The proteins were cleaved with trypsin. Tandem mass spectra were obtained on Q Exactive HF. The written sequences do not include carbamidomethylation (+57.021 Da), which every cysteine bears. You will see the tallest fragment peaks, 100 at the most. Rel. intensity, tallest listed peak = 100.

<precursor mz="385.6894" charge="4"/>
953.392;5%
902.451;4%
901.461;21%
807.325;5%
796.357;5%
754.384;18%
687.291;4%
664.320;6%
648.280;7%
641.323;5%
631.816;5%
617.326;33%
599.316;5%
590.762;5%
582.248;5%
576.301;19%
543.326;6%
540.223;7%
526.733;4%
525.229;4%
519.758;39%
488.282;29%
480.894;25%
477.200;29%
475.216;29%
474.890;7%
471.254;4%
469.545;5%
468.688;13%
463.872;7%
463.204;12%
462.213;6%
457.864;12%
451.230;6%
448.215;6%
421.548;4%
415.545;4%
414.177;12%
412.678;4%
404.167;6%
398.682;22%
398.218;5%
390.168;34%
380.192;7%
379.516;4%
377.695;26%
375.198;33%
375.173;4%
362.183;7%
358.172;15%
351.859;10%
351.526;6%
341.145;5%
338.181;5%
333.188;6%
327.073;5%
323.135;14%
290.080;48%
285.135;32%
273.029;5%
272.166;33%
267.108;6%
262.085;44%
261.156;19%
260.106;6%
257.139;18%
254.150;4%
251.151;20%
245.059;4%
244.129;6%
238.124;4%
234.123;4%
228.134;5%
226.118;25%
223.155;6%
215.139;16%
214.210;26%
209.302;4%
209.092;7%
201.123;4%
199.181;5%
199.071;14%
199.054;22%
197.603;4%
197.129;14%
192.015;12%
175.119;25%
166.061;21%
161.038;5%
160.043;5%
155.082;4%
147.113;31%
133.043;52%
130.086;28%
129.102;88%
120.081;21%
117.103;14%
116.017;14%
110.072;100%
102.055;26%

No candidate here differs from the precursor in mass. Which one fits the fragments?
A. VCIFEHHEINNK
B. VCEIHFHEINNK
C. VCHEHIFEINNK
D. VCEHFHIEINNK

Option: B; peptide: VCEIHFHEINNK. Series b and y, matched ions: 11 for A, 14 for B, 9 for C and 10 for D.

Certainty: near certain
Labelled peaks: y1 +K 147.113; y2 +N 261.156; y3 +N 375.198; y4 +I 488.282; y5 +E 617.326; y6 +H 754.384; y6²⁺ 377.695; y7²⁺ +F 451.230; y8²⁺ +H 519.758; y9²⁺ +I 576.301; y11³⁺ +CE 480.894; b2 +VC 260.106; b7²⁺ 462.213; b8²⁺ +E 526.733; y1-H2O 129.102; y1-NH3 130.086; y2-NH3 244.129; y3-NH3 358.172; y4-NH3 471.254; y5-H2O 599.316; y10-H2O²⁺ 631.816; int. EIH-H2O 362.183; int. EIH 380.192; int. IHF 398.218; int. FHE 414.177; int. CEIH 540.223; E immonium 102.055; H immonium 110.072; F immonium 120.081; C(cam) immonium 133.043